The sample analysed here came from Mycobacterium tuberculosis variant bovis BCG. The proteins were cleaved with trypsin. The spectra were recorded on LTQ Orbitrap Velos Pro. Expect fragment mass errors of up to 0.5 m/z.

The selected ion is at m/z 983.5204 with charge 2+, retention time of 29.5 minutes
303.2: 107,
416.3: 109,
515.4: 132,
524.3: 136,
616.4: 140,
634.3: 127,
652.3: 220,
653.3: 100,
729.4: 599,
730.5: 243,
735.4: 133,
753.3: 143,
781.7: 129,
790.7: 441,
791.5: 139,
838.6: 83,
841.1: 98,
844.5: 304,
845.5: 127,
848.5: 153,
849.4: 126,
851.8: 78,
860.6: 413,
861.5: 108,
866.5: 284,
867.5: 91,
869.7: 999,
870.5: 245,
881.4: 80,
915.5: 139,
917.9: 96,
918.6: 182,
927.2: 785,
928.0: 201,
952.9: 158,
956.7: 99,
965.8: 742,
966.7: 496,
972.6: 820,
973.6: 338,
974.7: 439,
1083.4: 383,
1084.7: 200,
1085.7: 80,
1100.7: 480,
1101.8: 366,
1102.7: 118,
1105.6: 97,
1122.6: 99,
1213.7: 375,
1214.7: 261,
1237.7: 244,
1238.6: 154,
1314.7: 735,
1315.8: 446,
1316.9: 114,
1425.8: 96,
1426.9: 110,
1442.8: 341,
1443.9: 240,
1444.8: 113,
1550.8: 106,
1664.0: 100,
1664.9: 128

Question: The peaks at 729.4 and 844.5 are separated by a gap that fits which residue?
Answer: The gap comes to 115.1. The residue that fits is aspartate (D), residue mass 115.0.

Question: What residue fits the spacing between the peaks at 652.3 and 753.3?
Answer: gap=101.0; residue=threonine (T); residue mass=101.0

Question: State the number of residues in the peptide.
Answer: Length: 19 residues.

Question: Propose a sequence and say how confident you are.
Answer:
1. IDGTHQTLQGADLTVIGAR [high]

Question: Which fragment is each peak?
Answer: 303.2 -> y3, 416.3 -> y4, 515.4 -> y5, 524.3 -> b5, 616.4 -> y6, 634.3 -> b6-H2O, 652.3 -> b6, 653.3 -> b6 13C, 729.4 -> y7, 730.5 -> y7 13C, 735.4 -> b7-H2O, 753.3 -> b7, 790.7 -> y15 2+, 841.1 -> y16 2+, 844.5 -> y8, 845.5 -> y8 13C, 848.5 -> b8-H2O, 851.8 -> b17-H2O 2+, 866.5 -> b8, 867.5 -> b8 13C, 869.7 -> y17 2+, 915.5 -> y9, 927.2 -> y18 2+, 972.6 -> y10, 973.6 -> y10 13C, 974.7 -> prec-H2O 2+, 1100.7 -> y11, 1101.8 -> y11 13C, 1105.6 -> b11-NH3, 1122.6 -> b11, 1213.7 -> y12, 1214.7 -> y12 13C, 1237.7 -> b12, 1238.6 -> b12 13C, 1314.7 -> y13, 1315.8 -> y13 13C, 1425.8 -> y14-NH3, 1442.8 -> y14, 1443.9 -> y14 13C, 1550.8 -> b15

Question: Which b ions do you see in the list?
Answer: b5, b6, b7, b8, b11, b12 and b15.

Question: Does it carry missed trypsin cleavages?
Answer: No missed sites.